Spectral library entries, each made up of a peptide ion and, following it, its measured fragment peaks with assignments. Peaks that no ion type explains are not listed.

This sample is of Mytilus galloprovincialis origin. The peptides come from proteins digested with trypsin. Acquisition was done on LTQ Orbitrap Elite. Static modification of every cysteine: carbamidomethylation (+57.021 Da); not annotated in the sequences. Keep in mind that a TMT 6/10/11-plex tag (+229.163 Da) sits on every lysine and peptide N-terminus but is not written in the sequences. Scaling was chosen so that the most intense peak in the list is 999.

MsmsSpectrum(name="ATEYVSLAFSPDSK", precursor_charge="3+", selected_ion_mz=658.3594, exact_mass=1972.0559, peak_list={120.081: (335, "imm. F"), 136.075: (179, "imm. Y"), 230.170: (264, "cleaved tag"), 463.309: (431, "y2"), 531.297: (585, "b3"), 578.334: (253, "y3"), 675.389: (387, "y4"), 694.360: (999, "b4"), 762.420: (314, "y5"), 793.425: (356, "b5"), 862.450: (522, "b6-18"), 880.462: (720, "b6"), 909.482: (111, "y6"), 1064.577: (105, "b8")})
Conf.: 99%

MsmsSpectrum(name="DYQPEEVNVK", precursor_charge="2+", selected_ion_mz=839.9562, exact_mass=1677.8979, peak_list={230.170: (799, "cleaved tag"), 345.198: (944, "b1"), 376.275: (464, "y1"), 475.344: (430, "y2"), 480.267: (601, "a2"), 508.261: (803, "b2"), 589.386: (735, "y3"), 608.322: (315, "a3"), 636.320: (888, "b3"), 991.456: (755, "b6"), 1043.594: (999, "y7"), 1090.521: (391, "b7"), 1334.700: (412, "y9")})
Conf.: 99%

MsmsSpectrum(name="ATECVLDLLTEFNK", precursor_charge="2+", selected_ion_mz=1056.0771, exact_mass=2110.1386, peak_list={230.170: (793, "cleaved tag"), 273.211: (108, "a1"), 301.205: (157, "b1"), 531.297: (101, "b3"), 637.384: (180, "y3"), 663.335: (115, "a4"), 691.329: (547, "b4"), 762.399: (183, "a5"), 766.425: (129, "y4"), 790.398: (201, "b5"), 867.471: (225, "y5"), 903.469: (146, "b6"), 1018.508: (999, "b7"), 1131.581: (411, "b8"), 1244.669: (272, "b9")})
Conf.: 99%